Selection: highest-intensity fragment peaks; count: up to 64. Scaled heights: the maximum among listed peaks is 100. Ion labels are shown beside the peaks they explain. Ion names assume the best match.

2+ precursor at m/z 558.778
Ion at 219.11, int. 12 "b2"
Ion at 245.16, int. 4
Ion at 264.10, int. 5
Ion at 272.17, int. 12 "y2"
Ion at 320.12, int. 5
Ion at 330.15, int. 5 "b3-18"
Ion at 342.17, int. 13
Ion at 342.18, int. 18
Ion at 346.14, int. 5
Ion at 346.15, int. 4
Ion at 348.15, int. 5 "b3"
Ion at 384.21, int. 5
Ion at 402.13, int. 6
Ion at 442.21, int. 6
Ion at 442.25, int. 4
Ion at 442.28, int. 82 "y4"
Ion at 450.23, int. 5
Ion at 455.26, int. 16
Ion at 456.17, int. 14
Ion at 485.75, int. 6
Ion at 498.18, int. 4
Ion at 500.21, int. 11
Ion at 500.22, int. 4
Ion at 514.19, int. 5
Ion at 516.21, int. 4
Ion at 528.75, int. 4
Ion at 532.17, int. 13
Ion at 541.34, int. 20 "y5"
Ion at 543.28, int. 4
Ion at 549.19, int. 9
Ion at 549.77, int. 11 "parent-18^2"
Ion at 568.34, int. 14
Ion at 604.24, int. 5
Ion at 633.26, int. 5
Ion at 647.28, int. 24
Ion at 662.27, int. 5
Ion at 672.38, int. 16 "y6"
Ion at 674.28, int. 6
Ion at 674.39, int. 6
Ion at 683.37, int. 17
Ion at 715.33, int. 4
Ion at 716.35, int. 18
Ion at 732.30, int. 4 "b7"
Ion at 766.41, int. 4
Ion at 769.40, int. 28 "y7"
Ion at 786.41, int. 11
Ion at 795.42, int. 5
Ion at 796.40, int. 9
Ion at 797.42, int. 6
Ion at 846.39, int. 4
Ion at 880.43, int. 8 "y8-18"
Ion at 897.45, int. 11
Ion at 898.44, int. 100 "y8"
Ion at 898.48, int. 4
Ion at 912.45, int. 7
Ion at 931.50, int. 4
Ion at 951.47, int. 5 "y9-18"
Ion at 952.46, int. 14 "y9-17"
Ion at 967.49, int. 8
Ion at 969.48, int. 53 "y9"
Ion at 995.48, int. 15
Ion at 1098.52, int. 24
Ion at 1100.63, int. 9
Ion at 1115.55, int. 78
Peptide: FAEN[-17.0265]MVGLPR (prob. 75%)
Neutral mass: 1115.541 Da

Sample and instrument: Biological source: Akkermansia muciniphila ATCC BAA-835. Conditions of this sample: strain: ATCC BAA-835; treatment: monoculture; medium: BHI base medium; material: cell pellet; time: 24 h. The peptides come from proteins digested with trypsin. For these measurements the instrument was timsTOF Pro.